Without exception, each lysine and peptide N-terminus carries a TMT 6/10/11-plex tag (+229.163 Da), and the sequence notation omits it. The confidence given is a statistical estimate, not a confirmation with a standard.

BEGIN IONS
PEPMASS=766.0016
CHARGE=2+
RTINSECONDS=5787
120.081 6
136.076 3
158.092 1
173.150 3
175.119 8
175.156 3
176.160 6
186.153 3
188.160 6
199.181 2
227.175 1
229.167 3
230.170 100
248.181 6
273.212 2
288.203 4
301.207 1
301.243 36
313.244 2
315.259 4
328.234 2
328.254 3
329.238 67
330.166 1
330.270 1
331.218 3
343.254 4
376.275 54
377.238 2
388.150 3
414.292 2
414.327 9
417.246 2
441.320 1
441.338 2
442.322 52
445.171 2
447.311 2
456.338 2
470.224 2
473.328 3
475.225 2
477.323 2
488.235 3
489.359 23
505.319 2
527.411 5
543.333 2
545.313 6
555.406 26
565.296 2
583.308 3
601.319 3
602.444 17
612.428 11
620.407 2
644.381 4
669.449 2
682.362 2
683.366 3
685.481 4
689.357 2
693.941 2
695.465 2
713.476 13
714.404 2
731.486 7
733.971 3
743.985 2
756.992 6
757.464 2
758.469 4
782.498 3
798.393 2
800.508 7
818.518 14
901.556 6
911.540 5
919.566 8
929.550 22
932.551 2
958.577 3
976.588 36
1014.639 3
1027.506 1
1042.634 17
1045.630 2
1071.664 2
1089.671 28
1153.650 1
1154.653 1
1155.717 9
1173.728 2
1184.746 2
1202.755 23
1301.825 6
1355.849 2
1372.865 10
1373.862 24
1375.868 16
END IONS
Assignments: 376.275 y1, 489.359 y2, 602.444 y3, 731.486 y4, 818.518 y5, 919.566 y6, 976.588 y7, 1089.671 y8, 1202.755 y9, 329.238 b1, 442.322 b2, 555.406 b3, 612.428 b4, 713.476 b5, 800.508 b6, 929.550 b7, 1042.634 b8, 1155.717 b9, 901.556 y6-H2O, 958.577 y7-H2O, 1071.664 y8-H2O, 1184.746 y9-H2O, 695.465 b5-H2O, 782.498 b6-H2O, 911.540 b7-H2O, 301.243 a1, 414.327 a2, 527.411 a3, 685.481 a5, 1014.639 a8, 756.992 p-H2O++, 199.181 int IL-CO, 227.175 int IL, 330.166 int SEL, 230.170 whole tag
Best hit: VILGTSELLK
Posterior probability: 0.90
Modifications: only the fixed ones
Theoretical neutral mass: 1529.9798 Da
Error: +5.8 ppm
Backbone bonds with an ion: 9 of 9
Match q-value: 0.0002
Residues the ladder does not order: none

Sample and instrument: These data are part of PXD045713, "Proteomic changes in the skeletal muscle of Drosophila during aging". Taxon: Drosophila melanogaster. The sample: run type: fraction series; strain: w1118; material: thorax (skeletal muscle), male; mixed conditions: age 1 week and 8 weeks; fraction: 11. The protease here was trypsin. Spectra were acquired by HCD fragmentation; the instrument was Orbitrap Fusion.